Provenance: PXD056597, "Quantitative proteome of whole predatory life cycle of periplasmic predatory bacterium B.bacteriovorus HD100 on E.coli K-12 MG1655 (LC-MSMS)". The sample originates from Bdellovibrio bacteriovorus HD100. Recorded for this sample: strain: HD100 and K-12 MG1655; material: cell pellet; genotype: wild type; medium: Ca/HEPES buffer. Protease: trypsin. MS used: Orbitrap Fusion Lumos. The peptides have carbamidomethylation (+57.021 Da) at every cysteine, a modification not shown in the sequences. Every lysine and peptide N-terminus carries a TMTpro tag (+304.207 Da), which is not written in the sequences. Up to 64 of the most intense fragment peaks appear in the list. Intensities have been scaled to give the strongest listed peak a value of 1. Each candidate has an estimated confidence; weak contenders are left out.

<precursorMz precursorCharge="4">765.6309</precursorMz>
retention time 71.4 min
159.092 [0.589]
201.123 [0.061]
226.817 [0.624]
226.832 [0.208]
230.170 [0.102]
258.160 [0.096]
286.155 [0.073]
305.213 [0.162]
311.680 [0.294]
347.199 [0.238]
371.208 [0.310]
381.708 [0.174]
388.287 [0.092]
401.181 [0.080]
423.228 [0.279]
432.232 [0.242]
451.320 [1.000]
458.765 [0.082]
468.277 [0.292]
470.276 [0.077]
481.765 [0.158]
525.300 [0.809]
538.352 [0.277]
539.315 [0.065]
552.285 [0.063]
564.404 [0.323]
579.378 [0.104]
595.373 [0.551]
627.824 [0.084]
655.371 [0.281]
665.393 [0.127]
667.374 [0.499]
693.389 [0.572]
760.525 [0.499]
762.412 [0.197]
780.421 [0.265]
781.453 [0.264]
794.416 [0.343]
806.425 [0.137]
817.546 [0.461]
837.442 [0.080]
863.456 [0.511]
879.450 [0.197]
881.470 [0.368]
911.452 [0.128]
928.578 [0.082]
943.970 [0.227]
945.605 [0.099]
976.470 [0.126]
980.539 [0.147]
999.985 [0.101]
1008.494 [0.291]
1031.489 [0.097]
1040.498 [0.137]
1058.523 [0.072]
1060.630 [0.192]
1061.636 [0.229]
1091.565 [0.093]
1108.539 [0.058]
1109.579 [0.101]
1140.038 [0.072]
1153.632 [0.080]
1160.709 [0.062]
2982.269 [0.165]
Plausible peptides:
  YGPASTVEESM[Oxidation]YDRPFQWGSK (near certain, 99%)
Elemental formula: C125[13C]14H205N29[15N]4O42S
Calculated monoisotopic mass: 3058.4992 Da
Error: -1.5 ppm
Backbone bonds with an ion: 15 of 20
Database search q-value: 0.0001
Species: Bdellovibrio bacteriovorus
Order not fixed by the main ion series: P3-A4, S10-M11, Y12-D13, P15-Q17
Annotation: 451.320 is y1+, 538.352 is y2+, 595.373 is y3+, 781.453 is y4+, 1153.632 is y7+, 655.371 is y8++, 794.416 is y10++, 911.452 is y12++, 1040.498 is y14++, 468.277 is b1+, 525.300 is b2+, 693.389 is b4+, 780.421 is b5+, 881.470 is b6+, 980.539 is b7+, 1109.579 is b8+, 1140.038 is b17++, 879.450 is y12-CH4SO++, 1008.494 is y14-CH4SO++, 1031.489 is y14-H2O++, 762.412 is b5-H2O+, 863.456 is b6-H2O+, 1091.565 is b8-H2O+, 665.393 is a4+, 201.123 is internal TV, 159.092 is immonium W, 305.213 is whole tag